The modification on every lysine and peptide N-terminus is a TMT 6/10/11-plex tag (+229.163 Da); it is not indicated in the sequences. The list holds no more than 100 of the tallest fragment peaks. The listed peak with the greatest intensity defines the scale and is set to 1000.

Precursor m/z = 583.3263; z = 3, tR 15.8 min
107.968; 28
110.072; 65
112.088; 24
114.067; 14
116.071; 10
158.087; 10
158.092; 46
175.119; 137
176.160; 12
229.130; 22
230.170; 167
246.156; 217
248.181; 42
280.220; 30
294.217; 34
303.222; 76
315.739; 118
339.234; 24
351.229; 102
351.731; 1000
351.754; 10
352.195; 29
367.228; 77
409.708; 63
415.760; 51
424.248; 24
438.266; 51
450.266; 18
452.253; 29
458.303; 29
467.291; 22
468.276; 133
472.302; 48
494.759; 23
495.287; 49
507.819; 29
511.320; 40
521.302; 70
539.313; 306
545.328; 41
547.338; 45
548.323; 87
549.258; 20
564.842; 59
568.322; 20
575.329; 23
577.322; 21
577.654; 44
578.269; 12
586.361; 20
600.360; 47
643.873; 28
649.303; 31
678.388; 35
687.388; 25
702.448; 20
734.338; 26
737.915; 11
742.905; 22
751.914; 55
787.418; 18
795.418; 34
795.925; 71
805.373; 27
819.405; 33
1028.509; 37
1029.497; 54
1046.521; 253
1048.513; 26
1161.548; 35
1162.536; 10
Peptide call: KN(+0.98)QLANASSEAR, 0.99
PTMs: deamidation on N2
Formula: C67[13C]8H128N20[15N]2O25
Monoisotopic mass: 1746.9630 Da
Precursor mass error: -3.4 ppm
Share of listed intensity explained: 57%
Backbone bonds with an ion: 11 of 11
Protein match: superoxide dismutase (MnSOD, I6LKW8)
Location: 28-39
Neutral mass: 1746.957 Da
Order taken from the database: none
Fragment assignments:
ion	m/z
imm(R-NH3)	112.088
y1-NH3	158.092
y1	175.119
y2-NH3	229.130
whole tag	230.170
y2	246.156
b1^2+	294.217
b2^2+	351.731
b3^2+	415.760
b4^2+	472.302
b5^2+	507.819
y5	549.258
b6^2+	564.842
precursor-H2O^3+	577.322
precursor-NH3^3+	577.654
b7^2+	600.360
b8^2+	643.873
b9-H2O^2+	678.388
b9^2+	687.388
b2	702.448
y7	734.338
b10-H2O^2+	742.905
b10^2+	751.914
y8	805.373
y10-H2O	1028.509
y10-NH3	1029.497
y10	1046.521
y11	1161.548

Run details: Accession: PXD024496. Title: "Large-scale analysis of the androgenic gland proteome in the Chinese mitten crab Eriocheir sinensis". The material is from Eriocheir sinensis. Proteome profiling of the androgenic gland of the Chinese mitten crab, part of a genome project that combined multiple omics to study sexual development. Androgenic gland samples from three crabs were analysed with no experimental groups. Androgenic glands ground in liquid nitrogen, sonicated in lysis buffer, proteins digested; peptides likely fractionated and analysed by LC-MS/MS on a Q Exactive HF. Proteins were proteolysed with trypsin. Mass spectrometer: Q Exactive HF. Fragmentation method: HCD.